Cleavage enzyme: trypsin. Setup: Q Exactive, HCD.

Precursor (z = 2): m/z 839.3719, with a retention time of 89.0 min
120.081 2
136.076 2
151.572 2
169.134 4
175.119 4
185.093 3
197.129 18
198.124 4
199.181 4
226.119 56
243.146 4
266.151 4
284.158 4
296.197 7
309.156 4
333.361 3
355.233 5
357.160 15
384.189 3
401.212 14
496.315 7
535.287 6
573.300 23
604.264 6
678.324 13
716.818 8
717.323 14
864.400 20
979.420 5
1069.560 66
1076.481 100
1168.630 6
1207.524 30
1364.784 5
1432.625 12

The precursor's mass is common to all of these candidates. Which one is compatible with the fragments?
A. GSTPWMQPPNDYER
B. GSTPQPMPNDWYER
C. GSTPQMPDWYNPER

Answer: C (GSTPQMPDWYNPER). Number of matched b and y ions: 3 for A, 6 for B and 10 for C.

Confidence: high
Peak assignments:
* 136.076 = imm Y
* 175.119 = y1
* 198.124 = internal PQ-CO
* 226.119 = internal PQ
* 357.160 = internal PQM
* 384.189 = y3-NH3
* 401.212 = y3
* 604.264 = y9^2
* 678.324 = y5
* 716.818 = y11^2
* 717.323 = y11^2 isotope
* 864.400 = y6
* 979.420 = y7
* 1076.481 = y8
* 1207.524 = y9
* 1432.625 = y11